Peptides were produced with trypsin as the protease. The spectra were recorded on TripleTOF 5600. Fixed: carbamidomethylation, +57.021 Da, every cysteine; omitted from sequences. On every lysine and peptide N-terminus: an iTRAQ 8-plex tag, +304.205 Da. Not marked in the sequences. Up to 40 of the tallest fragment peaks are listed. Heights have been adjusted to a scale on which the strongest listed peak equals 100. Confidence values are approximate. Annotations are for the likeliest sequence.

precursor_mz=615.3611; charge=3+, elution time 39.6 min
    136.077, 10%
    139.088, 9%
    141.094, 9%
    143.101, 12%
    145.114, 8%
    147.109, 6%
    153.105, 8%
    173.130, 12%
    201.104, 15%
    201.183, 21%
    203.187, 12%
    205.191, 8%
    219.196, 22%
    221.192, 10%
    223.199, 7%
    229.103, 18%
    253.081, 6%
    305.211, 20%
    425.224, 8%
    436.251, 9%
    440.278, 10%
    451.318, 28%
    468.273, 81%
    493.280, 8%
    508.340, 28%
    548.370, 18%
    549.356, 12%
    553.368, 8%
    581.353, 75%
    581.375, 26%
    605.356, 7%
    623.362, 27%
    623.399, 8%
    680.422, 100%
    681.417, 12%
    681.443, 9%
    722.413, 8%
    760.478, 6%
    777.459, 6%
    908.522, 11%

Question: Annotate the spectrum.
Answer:
Y immonium	136.077
cleaved tag	305.211
a1	440.278
y1	451.318
b1	468.273
y2	508.340
a2	553.368
b2	581.353
y3-H2O	605.356
y3	623.362
b3	680.422
b5	908.522

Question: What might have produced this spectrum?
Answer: YIVPMITVDGK - 99%

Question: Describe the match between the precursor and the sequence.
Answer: The theoretical value, m/z 615.3652, yields a relative error of -6.7 ppm.

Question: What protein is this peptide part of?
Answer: Aldo-keto reductase family 1 member A1 (AKR1A1, A0ABI8A0B5), residues 298 to 308.

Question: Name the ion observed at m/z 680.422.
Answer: The peak at m/z 680.422 is assigned to b3, which represents the first 3 residues (YIV), charge 1+.